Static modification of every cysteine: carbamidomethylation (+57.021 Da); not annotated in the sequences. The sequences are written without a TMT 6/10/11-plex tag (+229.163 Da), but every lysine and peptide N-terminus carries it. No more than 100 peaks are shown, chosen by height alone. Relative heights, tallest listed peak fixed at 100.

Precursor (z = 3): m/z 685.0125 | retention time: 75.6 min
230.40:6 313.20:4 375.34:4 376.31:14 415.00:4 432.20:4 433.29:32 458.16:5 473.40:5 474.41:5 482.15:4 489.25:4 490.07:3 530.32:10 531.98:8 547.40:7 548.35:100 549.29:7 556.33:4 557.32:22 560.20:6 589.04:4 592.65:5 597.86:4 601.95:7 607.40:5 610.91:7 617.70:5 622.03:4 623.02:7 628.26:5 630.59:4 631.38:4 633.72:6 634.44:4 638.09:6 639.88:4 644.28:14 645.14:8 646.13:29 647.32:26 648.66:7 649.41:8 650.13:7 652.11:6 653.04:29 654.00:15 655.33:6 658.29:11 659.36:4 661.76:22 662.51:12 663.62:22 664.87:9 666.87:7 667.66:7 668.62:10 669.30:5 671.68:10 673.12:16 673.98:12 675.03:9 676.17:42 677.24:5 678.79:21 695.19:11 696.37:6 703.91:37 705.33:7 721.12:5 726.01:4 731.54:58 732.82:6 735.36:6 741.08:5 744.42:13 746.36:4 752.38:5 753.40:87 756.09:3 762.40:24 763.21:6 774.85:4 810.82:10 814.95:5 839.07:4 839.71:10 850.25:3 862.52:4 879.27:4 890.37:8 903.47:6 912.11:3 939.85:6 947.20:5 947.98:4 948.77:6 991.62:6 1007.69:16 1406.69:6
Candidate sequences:
#1 GGNVSSPYNDADVDGK (99%)
Modifications: only the fixed ones
Chemical formula: C81[13C]8H139N21[15N]2O32
Theoretical neutral mass: 2052.0166 Da
Mass error: -0.4 ppm
Share of listed intensity explained: 50%
Bond coverage: 11 of 15
From protein: Uncharacterized protein (PAPYR_4716, A0ABQ8UPZ4)
Organism: Paratrimastix pyriformis
Precursor neutral mass: 2052.016 Da
Residues whose order the peaks leave open: G1-N3, P7-Y8, N9-D10
Labelled peaks: 376.31 (y1) | 433.29 (y2) | 458.16 (b3) | 530.32 (y3-18) | 548.35 (y3) | 549.29 (y3 isotope) | 557.32 (b4) | 610.91 (b10(2+)) | 644.28 (b5) | 646.13 (b11(2+)) | 653.04 (y10-18(2+)) | 661.76 (y10(2+)) | 703.91 (b12(2+)) | 705.33 (y11(2+)) | 731.54 (b6) | 744.42 (y5-18 or b13-18(2+)) | 753.40 (b13(2+)) | 762.40 (y5) | 763.21 (y5 isotope) | 810.82 (b14(2+)) | 839.71 (b15(2+)) | 991.62 (b8) | 1406.69 (b12)

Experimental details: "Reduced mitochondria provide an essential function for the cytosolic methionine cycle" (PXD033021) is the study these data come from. Species of origin: Paratrimastix pyriformis. Sample conditions: material: cells; tmt channels: differential centrifugation subcellular fractions (LOPIT). Digested with trypsin. MS2 spectra: CID, acquired on Orbitrap Fusion. Fragment tolerance: 0.5 m/z.